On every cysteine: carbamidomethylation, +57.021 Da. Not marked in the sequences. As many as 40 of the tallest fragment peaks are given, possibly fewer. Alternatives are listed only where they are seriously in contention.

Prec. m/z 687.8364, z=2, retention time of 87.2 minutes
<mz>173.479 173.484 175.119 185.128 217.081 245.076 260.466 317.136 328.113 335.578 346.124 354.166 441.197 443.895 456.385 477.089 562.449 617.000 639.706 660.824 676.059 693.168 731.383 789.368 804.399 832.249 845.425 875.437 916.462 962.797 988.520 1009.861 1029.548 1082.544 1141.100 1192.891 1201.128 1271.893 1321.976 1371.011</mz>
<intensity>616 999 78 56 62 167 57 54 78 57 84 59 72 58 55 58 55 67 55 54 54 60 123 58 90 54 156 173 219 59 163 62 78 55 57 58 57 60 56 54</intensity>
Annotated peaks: 175.12: y1 +R, 731.38: y5, 845.43: y6 +N, 916.46: y7 +A, 1029.55: y8 +L, 245.08: b2 +DE, 346.12: b3 +T, 328.11: b3-H2O, 441.20: b4-H2O, 217.08: a2
Potential peptides: {"DETLANWEQLR": "very high, 99%"}
Modified residues: none; Explained intensity: 24%; Source protein: 38 kDa RNA-binding protein (RB38, Q6EMK7); Species: Chlamydomonas reinhardtii; Neutral mass: 1373.658 Da

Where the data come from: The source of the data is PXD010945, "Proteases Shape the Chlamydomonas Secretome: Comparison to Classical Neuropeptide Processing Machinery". The sample was prepared from Chlamydomonas reinhardtii. Sample conditions: material: soluble secretome of mating gametes; extract: SDS-PAGE gel slice, tryptic digest. Proteins were digested with trypsin. Acquired on Orbitrap Fusion with HCD.